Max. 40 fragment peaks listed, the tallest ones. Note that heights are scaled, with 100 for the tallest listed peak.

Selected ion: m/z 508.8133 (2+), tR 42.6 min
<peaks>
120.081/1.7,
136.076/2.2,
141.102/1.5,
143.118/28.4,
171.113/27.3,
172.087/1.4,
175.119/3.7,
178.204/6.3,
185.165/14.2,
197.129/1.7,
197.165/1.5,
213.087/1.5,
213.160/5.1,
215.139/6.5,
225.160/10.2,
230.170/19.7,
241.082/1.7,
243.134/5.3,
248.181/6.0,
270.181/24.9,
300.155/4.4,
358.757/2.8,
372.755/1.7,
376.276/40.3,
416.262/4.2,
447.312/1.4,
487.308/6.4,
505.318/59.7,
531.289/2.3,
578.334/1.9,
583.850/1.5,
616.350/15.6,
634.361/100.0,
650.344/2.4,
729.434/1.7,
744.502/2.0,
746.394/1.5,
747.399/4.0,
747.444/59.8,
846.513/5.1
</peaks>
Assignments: 143.118: a2, 171.113: b2, 185.165: internal LV-CO, 213.160: internal LV, 215.139: internal IE-CO, 230.170: intact tag, 243.134: internal IE, 270.181: b3, 376.276: y1, 487.308: y2-H2O, 505.318: y2, 616.350: y3-H2O, 634.361: y3, 729.434: y4-H2O, 747.444: y4, 846.513: y5
Possible peptides:
1) GLVIEEK[TMT6plex]: 0.99
Calculated monoisotopic mass: 1015.6117 Da; Precursor mass error: +0.4 ppm; Bonds covered: 5 of 6; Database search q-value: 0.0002; Residues whose order the peaks leave open: G1-L2

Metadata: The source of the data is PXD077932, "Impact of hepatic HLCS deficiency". Sample from Mus musculus. Sample conditions: run type: fraction series; material: liver; genotype: Hlcs floxed; time: 24 h fasted; tmt mix: eGFP-injected control and iCre-injected Hlcs liver knockout; fraction: 24. Peptides were generated by digestion with trypsin. Run on Orbitrap Fusion Lumos, fragmented with HCD.